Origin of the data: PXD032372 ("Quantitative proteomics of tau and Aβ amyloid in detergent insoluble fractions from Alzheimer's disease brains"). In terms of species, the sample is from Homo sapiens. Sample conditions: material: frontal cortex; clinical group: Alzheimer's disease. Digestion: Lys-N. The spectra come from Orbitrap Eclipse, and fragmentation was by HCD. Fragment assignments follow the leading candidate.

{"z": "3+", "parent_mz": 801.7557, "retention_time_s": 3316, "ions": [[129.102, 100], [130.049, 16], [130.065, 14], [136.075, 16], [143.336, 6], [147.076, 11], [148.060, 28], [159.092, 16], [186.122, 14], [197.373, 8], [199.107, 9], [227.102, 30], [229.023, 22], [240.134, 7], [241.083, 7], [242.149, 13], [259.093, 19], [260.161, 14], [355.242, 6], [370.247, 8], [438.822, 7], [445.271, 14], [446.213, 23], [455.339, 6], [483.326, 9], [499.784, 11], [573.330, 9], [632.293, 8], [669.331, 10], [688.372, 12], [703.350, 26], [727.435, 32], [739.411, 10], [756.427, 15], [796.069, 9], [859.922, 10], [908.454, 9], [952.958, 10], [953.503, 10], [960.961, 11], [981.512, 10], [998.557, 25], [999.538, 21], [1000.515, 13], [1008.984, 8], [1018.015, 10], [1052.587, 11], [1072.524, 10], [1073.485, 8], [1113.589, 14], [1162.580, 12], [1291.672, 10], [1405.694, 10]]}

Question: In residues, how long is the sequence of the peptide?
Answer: 21 residues long.

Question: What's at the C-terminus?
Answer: Residue: glutamine (Q).

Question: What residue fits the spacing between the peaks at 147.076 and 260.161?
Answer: That is a gap of 113.085, so it matches leucine or isoleucine (L/I) (residue mass 113.084).

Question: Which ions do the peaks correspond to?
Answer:
- 130.049: y1-17
- 136.075: immonium Y
- 147.076: y1
- 242.149: y2-18
- 260.161: y2
- 370.247: b3
- 445.271: y4
- 483.326: b4
- 499.784: y9^2
- 573.330: y5
- 703.350: b12^2
- 739.411: b7-17
- 756.427: b7
- 796.069: parent-17^3
- 960.961: y17^2
- 981.512: b9-18
- 998.557: y9
- 1008.984: y18-17^2
- 1072.524: y19-18^2
- 1113.589: y10
- 1162.580: b10
- 1405.694: b12

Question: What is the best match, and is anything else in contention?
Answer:
1) KLQIASDENYKDPTNLQGKLQ (almost certain)

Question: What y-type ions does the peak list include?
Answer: y1, y2, y4, y5, y9, y10 and y17.

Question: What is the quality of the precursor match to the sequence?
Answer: With a calculated m/z of 801.7553, the error comes to +0.5 ppm.